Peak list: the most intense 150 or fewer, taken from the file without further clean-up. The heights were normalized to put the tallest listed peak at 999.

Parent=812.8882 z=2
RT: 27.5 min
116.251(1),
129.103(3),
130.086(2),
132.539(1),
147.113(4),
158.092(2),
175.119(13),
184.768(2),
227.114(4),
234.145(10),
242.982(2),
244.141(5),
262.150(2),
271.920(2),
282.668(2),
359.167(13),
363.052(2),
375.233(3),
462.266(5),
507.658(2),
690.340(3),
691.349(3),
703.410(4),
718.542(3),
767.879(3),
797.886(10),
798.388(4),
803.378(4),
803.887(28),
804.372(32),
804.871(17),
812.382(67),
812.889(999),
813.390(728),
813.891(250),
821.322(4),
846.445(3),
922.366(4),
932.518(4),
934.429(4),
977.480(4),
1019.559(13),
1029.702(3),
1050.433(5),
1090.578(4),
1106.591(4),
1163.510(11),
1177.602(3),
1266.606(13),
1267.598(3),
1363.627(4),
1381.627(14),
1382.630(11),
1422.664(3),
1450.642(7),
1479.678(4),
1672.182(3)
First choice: SRDC[Carbamidomethyl]SSQTQISSLR (prob. 98%)
Modifications: carbamidomethylation on C4
Elemental formula: C62H109N23O26S
Precursor error: -1.0 ppm
Precursor neutral mass: 1623.762 Da
Residues the ladder does not order: S1-R2, S12-L13
Assigned peaks: {"158.092": "y1-NH3", "175.119": "y1", "227.114": "b2-NH3", "244.141": "b2", "359.167": "b3", "375.233": "y3", "462.266": "y4", "703.410": "y6", "803.887": "p-H2O 2+", "804.372": "p-NH3 2+", "804.871": "p-NH3 2+ isotope", "812.889": "p 2+", "813.390": "p 2+ isotope", "813.891": "p 2+ 2nd isotope", "821.322": "b7", "922.366": "b8", "932.518": "y8", "1019.559": "y9", "1050.433": "b9", "1106.591": "y10", "1163.510": "b10", "1266.606": "y11", "1363.627": "y12-H2O", "1381.627": "y12", "1382.630": "y12 isotope", "1422.664": "a13", "1450.642": "b13"}

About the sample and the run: Organism: Homo sapiens. Conditions of this sample: strain: U2OS; treatment: untreated; time: 0 h; extract: His10-SUMO-2 conjugate purification (denaturing). Proteolytic enzyme: trypsin. Fragmentation type: HCD.